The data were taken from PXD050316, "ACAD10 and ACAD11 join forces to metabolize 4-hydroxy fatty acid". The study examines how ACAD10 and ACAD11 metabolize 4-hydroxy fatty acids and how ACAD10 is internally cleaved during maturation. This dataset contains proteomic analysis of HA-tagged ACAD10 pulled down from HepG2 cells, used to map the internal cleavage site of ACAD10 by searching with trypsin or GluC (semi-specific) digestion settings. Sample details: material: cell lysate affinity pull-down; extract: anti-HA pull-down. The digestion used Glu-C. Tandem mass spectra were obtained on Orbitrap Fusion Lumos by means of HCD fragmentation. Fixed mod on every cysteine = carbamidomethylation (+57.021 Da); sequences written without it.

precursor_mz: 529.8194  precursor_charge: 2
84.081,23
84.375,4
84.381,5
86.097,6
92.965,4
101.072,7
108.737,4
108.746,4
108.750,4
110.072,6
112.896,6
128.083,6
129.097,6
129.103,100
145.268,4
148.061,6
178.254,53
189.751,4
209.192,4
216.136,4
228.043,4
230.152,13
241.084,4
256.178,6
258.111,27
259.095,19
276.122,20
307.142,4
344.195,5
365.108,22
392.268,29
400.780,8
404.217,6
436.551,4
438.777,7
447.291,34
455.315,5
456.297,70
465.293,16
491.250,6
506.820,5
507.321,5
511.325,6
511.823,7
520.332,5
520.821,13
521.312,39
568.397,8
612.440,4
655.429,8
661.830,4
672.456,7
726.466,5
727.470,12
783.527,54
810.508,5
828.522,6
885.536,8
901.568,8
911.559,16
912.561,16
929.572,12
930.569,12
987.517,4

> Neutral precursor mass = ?
1057.624 Da, calculated as (m/z − 1.00728) × 2.

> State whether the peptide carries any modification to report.
No, none.

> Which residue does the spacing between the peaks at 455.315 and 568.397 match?
Gap 113.082: leucine or isoleucine (L/I), residue mass 113.084.

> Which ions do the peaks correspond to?
148.061 → y(1) +E
276.122 → y(2) +Q
404.217 → y(3) +K
491.250 → y(4) +S
256.178 → b(2) +VR
455.315 → b(4) +KA
568.397 → b(5) +L
655.429 → b(6) +S
783.527 → b(7) +K
392.268 → b(7)++
456.297 → b(8)++ +Q
258.111 → y(2)-H2O
259.095 → y(2)-NH3
447.291 → b(8)-H2O++
520.821 → parent-H2O++
521.312 → parent-NH3++
216.136 → internal SK
344.195 → internal SKQ
84.081 → imm. K-NH3
86.097 → imm. L/I
101.072 → imm. Q

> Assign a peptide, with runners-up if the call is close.
VRKALSKQE
Estimated confidence: 99%
Not ruled out: nothing close

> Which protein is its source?
Heterogeneous nuclear ribonucleoprotein A1 (HNRNPA1, P09651), residues 177 to 185 (not unique: other genes encoding it, 1).

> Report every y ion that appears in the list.
y1, y2, y3 and y4.